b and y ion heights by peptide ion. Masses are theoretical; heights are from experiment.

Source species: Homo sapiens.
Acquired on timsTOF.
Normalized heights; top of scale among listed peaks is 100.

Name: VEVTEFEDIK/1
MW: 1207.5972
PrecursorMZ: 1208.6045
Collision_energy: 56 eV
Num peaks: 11
260.1969 32 y2+
375.2238 100 y3+
429.2344 73 b4+
558.2770 53 b5+
651.3348 45 y5+
834.3880 8 b7+
881.4251 76 y7+
949.4149 38 b8+
980.4935 34 y8+
1062.4990 50 b9+
1109.5361 24 y9+

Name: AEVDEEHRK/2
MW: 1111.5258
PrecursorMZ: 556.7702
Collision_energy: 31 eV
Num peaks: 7
415.1823 56 b4+
440.2728 100 y3+
569.3154 36 y4+
698.3580 39 y5+
813.3849 32 y6+
912.4534 45 y7+
1041.4960 22 y8+

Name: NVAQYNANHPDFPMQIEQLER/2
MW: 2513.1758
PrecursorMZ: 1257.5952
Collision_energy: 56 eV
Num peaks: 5
304.1616 81 y2+
545.3042 59 y4+
761.3577 100 b7+
1012.4595 43 b9+
1143.5826 50 y9+

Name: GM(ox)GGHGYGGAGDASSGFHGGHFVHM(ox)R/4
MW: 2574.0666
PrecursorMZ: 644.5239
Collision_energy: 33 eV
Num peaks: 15
456.1660 50 b5+
517.1932 82 b12++
547.2590 49 y9++
552.7118 40 b13++
558.2817 37 y4+
649.3040 100 y11++
676.2508 61 b7+
733.2722 44 b8+
736.3360 94 y13++
771.8546 59 y14++
790.2937 75 b9+
842.4090 16 y6+
861.3308 42 b10+
956.4519 23 y8+
1033.3793 18 b12+

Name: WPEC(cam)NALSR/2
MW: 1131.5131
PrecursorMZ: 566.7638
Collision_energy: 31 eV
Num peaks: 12
262.1510 12 y2+
375.2350 46 y3+
413.1819 19 b3+
446.2722 26 y4+
560.3151 34 y5+
573.2126 33 b4+
687.2555 33 b5+
720.3458 24 y6+
758.2927 29 b6+
849.3883 52 y7+
946.4411 100 y8+
958.4088 29 b8+

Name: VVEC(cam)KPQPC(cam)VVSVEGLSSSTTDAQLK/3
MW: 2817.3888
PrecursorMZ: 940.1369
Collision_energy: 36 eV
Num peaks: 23
388.2554 77 y3+
459.2926 74 y4+
549.7571 47 b9++
574.3195 60 y5+
616.3123 16 b5+
648.8256 93 b11++
668.8332 40 y13++
675.3672 36 y6+
741.8758 32 b13++
776.4149 49 y7+
806.3971 100 b14++
834.9078 82 b15++
841.4236 57 b7+
863.4469 26 y8+
891.4499 47 b16++
950.4789 54 y9+
978.4819 45 b18++
1021.9979 89 b19++
1037.5110 41 y10+
1098.5071 14 b9+
1197.5754 28 b10+
1207.6165 28 y12+
1296.6439 7 b11+

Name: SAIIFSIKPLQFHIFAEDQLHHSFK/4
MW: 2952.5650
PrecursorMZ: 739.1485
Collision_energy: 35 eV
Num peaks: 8
381.2133 80 y3+
518.2722 100 y4+
532.3130 99 b5+
655.3311 58 y5+
679.8280 94 y11++
1140.5432 57 y9+
1345.7878 62 b12+
1358.6488 51 y11+

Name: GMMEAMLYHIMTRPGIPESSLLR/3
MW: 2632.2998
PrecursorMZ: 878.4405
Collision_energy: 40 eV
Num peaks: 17
320.1097 35 b3+
520.1894 17 b5+
575.3511 100 y5+
612.8566 45 y11++
651.2299 31 b6+
728.9007 66 y13++
783.3584 57 b13++
785.4427 51 y14++
853.9722 45 y15++
927.3773 22 b8+
935.5038 85 y16++
992.0458 44 y17++
1057.5660 76 y18++
1064.4362 45 b9+
1093.0846 72 y19++
1117.0172 53 b20++
1157.6060 16 y20++